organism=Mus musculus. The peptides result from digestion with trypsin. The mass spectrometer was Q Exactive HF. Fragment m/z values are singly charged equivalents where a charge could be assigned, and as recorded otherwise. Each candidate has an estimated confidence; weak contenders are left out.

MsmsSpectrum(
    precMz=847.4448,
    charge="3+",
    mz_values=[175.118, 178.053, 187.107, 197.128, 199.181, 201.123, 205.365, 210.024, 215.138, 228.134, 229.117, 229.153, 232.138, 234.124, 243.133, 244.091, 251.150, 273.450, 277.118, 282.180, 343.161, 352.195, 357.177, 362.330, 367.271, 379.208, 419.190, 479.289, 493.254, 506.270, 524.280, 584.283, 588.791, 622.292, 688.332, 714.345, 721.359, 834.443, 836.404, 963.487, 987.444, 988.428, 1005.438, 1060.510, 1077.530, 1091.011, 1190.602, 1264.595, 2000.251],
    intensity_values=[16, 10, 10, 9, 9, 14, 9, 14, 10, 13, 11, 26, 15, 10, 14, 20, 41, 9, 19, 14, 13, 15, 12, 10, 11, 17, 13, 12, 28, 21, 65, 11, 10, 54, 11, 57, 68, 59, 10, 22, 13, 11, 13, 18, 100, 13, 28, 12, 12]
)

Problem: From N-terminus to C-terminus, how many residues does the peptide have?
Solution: The peptide is 23 residues long.

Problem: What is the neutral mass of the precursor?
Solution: 2539.313 Da; that is (m/z − 1.00728) times 3.

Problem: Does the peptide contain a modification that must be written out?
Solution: Negative.

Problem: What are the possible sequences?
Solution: LHTATPPTFGVDLINELVENFGR (99%)

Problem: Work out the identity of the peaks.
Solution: 175.118 y1; 201.123 int DL-CO; 215.138 int EL-CO; 228.134 int IN; 229.117 int DL; 232.138 y2; 243.133 int EL; 244.091 int NE; 251.150 b2; 343.161 int VEN; 352.195 b3; 357.177 int INE; 379.208 y3; 419.190 int FGVD; 493.254 y4; 506.270 b5-H2O; 524.280 b5; 622.292 y5; 721.359 y6; 834.443 y7; 963.487 y8; 1060.510 y9-NH3; 1077.530 y9; 1190.602 y10

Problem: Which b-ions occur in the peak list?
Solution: b2, b3 and b5.